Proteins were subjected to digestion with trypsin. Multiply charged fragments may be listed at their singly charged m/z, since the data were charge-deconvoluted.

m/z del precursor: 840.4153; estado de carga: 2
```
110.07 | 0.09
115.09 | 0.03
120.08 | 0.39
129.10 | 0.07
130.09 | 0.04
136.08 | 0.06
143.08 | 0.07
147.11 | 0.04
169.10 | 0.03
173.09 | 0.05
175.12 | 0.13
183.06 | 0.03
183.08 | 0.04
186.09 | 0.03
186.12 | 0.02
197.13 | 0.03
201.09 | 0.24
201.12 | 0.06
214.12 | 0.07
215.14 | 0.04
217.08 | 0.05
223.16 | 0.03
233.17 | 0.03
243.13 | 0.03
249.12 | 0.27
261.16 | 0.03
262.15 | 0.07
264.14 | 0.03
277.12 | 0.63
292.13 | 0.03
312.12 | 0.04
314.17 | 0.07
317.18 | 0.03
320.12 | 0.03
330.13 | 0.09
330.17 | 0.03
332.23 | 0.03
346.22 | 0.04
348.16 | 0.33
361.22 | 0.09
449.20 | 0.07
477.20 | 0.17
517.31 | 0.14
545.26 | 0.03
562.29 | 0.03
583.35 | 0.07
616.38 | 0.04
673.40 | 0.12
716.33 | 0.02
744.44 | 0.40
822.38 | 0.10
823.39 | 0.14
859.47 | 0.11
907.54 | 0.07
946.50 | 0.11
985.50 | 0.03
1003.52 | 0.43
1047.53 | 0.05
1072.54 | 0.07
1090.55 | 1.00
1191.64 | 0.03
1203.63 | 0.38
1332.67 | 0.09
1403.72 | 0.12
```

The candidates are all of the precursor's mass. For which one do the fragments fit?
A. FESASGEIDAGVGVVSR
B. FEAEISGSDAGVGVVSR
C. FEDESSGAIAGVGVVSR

Which one? B, FEAEISGSDAGVGVVSR.

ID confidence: 99%
Fragment ions: imm. F at 120.08, int. EA-CO at 173.09, y1 at 175.12, int. EA-H2O at 183.08, int. EA at 201.09, int. IS at 201.12, int. GVG at 214.12, int. EI-CO at 215.14, int. EI at 243.13, a2 at 249.12, y2 at 262.15, b2 at 277.12, int. EAE-H2O at 312.12, int. AEI at 314.17, int. EAE at 330.13, int. EIS at 330.17, b3 at 348.16, y3 at 361.22, a4 at 449.20, b4 at 477.20, y5 at 517.31, y6 at 616.38, y7 at 673.40, y8 at 744.44, y9 at 859.47, y10 at 946.50, y11 at 1003.52, y12-H2O at 1072.54, y12 at 1090.55, y13 at 1203.63, y14 at 1332.67, y15 at 1403.72